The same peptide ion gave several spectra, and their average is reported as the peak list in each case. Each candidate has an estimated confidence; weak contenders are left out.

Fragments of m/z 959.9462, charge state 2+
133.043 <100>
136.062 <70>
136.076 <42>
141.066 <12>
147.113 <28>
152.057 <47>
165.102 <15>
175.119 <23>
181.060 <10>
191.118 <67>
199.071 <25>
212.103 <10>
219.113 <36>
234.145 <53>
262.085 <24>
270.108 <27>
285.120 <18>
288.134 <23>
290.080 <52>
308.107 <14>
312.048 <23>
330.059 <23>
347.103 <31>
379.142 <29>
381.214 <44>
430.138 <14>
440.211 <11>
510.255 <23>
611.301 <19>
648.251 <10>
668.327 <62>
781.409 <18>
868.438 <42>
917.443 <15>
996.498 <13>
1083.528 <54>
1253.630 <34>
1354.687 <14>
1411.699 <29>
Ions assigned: C(cam) immonium at 133.043, y1 at 147.113, a2 at 191.118, b2 at 219.113, y2 at 234.145, C[Carbamidomethyl]E-CO internal at 262.085, C[Carbamidomethyl]E internal at 290.080, FC[Carbamidomethyl] internal at 308.107, C[Carbamidomethyl]EG internal at 347.103, b3 at 379.142, y3 at 381.214, y4 at 510.255, y5 at 611.301, b6-H2O at 648.251, y6 at 668.327, y7 at 781.409, y8 at 868.438, y9 at 996.498, y10 at 1083.528, y12 at 1253.630, y13 at 1354.687, y14 at 1411.699
Matches: {"AFC[Carbamidomethyl]EGTGLSQSLGTEFSK": "near certain, 99%"}
Modifications: carbamidomethylation on C3 | Molecular formula: C82H127N21O30S | Theoretical neutral mass: 1917.8778 Da | Intensity explained: 66% | Order not shown by the fragments: A1-F2, G7-L8

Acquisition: Species of origin: Escherichia coli. Fragmentation was carried out by HCD.